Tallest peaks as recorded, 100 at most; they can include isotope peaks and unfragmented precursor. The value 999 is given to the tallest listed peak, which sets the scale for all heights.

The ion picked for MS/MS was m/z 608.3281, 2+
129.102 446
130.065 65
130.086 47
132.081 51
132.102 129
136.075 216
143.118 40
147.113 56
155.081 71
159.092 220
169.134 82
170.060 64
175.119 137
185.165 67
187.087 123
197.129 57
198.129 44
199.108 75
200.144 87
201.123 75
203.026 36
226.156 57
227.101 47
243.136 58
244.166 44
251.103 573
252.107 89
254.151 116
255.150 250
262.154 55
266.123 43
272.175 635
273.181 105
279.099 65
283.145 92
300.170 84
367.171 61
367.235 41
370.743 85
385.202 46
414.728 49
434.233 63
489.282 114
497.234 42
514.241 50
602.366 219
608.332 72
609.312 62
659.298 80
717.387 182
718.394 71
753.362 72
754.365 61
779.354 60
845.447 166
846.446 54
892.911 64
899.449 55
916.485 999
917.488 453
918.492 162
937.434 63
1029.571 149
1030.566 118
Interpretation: WIAQDLSNLR, probability 99%
PTMs: none
Precursor error: +0.7 ppm
Backbone bonds with an ion: 7 of 9
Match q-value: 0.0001
Source protein: Prostamide/prostaglandin F synthase (Prxl2b, Q9DB60)
Protein positions: 49-58
Protein's organism: Mus musculus
Identified fragments:
159.09	imm W
175.12	y(1)
201.12	int LS
272.18	a(2)
273.18	a(2) isotope
300.17	b(2)
489.28	y(4)
602.37	y(5)
608.33	p(2+)
717.39	y(6)
718.39	y(6) isotope
845.45	y(7)
846.45	y(7) isotope
899.45	y(8)-17
916.49	y(8)
917.49	y(8) isotope
918.49	y(8) 2nd isotope
1029.57	y(9)
1030.57	y(9) isotope

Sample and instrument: Source species: Mus musculus. The proteins were cleaved with trypsin. Precursors were fragmented using HCD; instrument: Orbitrap Exploris 480.